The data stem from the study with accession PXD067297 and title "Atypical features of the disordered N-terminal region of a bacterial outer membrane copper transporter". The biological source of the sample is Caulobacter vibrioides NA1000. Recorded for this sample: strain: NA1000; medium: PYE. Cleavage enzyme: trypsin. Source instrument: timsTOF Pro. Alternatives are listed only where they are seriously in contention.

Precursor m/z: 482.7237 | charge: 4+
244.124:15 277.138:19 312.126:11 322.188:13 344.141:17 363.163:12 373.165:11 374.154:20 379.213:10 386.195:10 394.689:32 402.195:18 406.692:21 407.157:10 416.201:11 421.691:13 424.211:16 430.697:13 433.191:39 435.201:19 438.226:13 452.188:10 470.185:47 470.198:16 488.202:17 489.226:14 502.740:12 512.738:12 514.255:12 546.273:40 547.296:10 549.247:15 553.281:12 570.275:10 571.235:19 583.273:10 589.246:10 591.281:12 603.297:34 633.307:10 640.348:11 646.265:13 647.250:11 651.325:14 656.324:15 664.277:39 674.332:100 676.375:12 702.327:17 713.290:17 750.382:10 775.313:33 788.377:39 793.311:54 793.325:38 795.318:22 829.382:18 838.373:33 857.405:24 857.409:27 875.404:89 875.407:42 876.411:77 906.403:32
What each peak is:
* 322.188 = HAL internal
* 344.141 = b3-18
* 394.689 = b8(2+)
* 402.195 = KDTG internal
* 433.191 = b4
* 502.740 = b10-18(2+)
* 546.273 = b5
* 549.247 = y5
* 603.297 = b6
* 646.265 = y6-18
* 647.250 = y6-17
* 656.324 = b7-18
* 664.277 = y6
* 674.332 = b7
* 775.313 = y7-18
* 788.377 = b8
* 793.325 = y7
* 857.405 = b9-18
* 875.407 = b9
* 906.403 = y8
Proposed sequence: SHHALGANSFIEDKDTGE [99%]
PTMs: none | Calculated mass: 1926.8708 Da | Protein match: Large ribosomal subunit protein bL32 (rpmF, B8GW65) | Taxon: Caulobacter vibrioides